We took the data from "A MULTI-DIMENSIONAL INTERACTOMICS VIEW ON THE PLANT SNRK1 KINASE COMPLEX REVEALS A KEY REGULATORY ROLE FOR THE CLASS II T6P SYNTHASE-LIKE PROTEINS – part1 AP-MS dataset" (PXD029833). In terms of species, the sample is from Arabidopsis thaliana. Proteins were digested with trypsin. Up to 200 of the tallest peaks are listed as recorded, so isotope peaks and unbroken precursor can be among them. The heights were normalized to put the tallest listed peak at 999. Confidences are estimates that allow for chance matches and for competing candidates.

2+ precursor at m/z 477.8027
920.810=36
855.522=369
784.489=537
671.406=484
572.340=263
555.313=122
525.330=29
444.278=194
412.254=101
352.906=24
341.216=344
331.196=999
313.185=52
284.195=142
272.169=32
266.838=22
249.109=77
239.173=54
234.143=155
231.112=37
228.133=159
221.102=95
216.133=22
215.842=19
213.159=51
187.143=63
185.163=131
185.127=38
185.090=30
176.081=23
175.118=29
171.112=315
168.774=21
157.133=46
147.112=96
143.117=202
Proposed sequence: VALVQIPSK [99%]
Modified residues: none
Monoisotopic mass: 953.5910 Da
Precursor mass error: -0.1 ppm
Residues the ladder does not order: none
Peak identities: y1 = 147.11, y2 = 234.14, y3 = 331.20, y4 = 444.28, y5 = 572.34, y6 = 671.41, y7 = 784.49, y8 = 855.52, b2 = 171.11, b3 = 284.20, y2-18 = 216.13, y3-18 = 313.19, y5-17 = 555.31, a2 = 143.12, internal AL-28 = 157.13, internal PS = 185.09, internal AL = 185.13, internal LV-28 = 185.16, internal LV = 213.16, internal VQ = 228.13, internal LVQ = 341.22, internal ALVQ = 412.25